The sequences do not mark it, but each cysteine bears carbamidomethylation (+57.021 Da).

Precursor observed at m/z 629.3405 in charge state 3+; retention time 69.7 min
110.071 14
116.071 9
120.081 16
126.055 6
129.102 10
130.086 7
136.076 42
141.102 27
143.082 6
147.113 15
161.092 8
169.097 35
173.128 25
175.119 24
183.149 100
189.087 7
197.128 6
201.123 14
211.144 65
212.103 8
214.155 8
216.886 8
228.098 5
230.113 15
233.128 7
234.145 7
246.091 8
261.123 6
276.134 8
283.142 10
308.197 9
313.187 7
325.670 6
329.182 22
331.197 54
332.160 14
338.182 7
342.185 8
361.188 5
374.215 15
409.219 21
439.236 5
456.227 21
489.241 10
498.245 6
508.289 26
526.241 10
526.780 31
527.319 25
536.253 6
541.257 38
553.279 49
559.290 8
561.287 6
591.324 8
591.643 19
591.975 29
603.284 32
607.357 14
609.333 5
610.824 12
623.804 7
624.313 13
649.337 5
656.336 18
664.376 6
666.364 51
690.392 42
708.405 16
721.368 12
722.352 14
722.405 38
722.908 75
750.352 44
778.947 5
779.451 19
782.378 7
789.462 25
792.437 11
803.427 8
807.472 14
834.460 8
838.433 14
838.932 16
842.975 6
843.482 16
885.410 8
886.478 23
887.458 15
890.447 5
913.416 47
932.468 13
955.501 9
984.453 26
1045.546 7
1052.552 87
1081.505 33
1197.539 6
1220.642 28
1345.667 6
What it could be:
- LPPIMNPAPYAGHPVPSK | 99%
Precursor mass error: +4.0 ppm; Share of listed intensity explained: 44%; Bonds covered: 12 of 17; From protein: Uncharacterized protein (A0A0F7SSZ4)
Fragment assignments: 183.149 a2; 1052.552 y10; 211.144 b2; 331.197 y3; 666.364 b6; 553.279 PPIMN internal; 136.076 immonium Y; 526.780 y10^2+; 591.975 y17^3+ iso1; 1220.642 y12; 527.319 y5; 456.227 PIMN internal; 591.643 y17^3+; 838.932 y16^2+ iso1; 147.113 y1; 838.433 y16^2+; 110.071 immonium H; 332.160 APY internal; 624.313 PIMNPA internal; 610.824 y12^2+; 792.437 y8; 129.102 y1-18; 526.241 PYAGH internal; 283.142 NPA internal; 955.501 y9; 308.197 b3; 834.460 b8; 559.290 y16^3+; 342.185 PIM internal; 130.086 y1-17; 313.187 y3-18; 234.145 y2; 664.376 y6; 439.236 PPIM internal; 649.337 b6-17

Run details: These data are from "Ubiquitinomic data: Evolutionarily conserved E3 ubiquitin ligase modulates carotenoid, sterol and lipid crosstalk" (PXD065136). Sample organism: Phaffia rhodozyma. Recorded for this sample: strain: CBS 6938; material: cells; time: 12 h culture; extract: K-ε-GG ubiquitin remnant peptide enrichment. Peptides were generated by digestion with trypsin. Peptides were fragmented with HCD and the spectra were recorded on Q Exactive HF-X.